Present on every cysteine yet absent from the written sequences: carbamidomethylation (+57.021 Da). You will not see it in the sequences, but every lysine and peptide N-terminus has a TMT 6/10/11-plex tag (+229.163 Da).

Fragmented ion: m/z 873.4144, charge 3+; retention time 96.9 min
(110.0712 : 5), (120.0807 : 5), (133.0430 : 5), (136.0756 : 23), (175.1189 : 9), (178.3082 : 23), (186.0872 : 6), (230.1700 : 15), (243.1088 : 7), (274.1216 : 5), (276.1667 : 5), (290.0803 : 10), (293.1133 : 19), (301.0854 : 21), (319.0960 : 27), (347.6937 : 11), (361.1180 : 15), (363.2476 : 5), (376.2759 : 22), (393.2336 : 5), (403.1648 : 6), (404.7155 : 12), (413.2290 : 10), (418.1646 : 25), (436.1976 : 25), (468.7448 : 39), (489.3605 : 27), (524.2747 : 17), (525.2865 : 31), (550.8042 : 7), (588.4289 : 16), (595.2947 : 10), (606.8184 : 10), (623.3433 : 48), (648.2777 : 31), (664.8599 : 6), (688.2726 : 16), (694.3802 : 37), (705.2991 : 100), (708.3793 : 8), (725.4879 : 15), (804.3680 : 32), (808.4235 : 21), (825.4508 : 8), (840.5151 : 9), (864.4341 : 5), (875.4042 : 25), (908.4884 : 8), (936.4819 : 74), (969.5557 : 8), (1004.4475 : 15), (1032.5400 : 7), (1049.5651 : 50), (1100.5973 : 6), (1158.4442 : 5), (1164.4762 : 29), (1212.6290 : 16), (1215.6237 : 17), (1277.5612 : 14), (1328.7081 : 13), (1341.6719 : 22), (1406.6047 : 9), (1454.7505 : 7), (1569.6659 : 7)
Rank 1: YMVANQLYELCEAVGPDCTR [0.99]
Modified residues: only the fixed ones; Mass error: +1.4 ppm; Explained intensity: 65%; Bond coverage: 18 of 19; From protein: Serine/threonine-protein phosphatase 2A 65 kDa regulatory subunit A alpha isoform (PP2AA1, Q38845); Position in protein: 259-278; Taxon: Arabidopsis thaliana; Observed mass: 2617.221 Da
Peaks accounted for:
  133.04 Imm-C(cam)
  136.08 Imm-Y
  175.12 y(1)
  186.09 internal AN
  230.17 whole tag
  243.11 internal NQ
  274.12 internal LC
  276.17 y(2)
  290.08 internal CE
  293.11 internal YE
  361.12 internal CEA
  393.23 b(1)
  403.16 internal ELC
  436.20 y(3)
  524.27 b(2)
  623.34 b(3)
  648.28 y(5)
  688.27 y(6)-NH3
  694.38 b(4)
  705.30 y(6)
  804.37 y(7)
  808.42 b(5)
  875.40 y(8)
  908.49 a(6)
  936.48 b(6)
  1004.45 y(9)
  1032.54 b(7)-NH3
  1049.57 b(7)
  1164.48 y(10)
  1212.63 b(8)
  1277.56 y(11)
  1341.67 b(9)
  1406.60 y(12)
  1454.75 b(10)
  1569.67 y(13)

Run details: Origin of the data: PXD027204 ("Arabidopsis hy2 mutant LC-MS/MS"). Species sampled: Arabidopsis thaliana. Conditions of this sample: strain: Col-4; material: seedlings; genotype: wild type; medium: half-strength Murashige and Skoog, 1% sucrose, agar; fraction: 5. Proteolysis was carried out with trypsin. MS2 spectra: HCD, acquired on Orbitrap Fusion Lumos.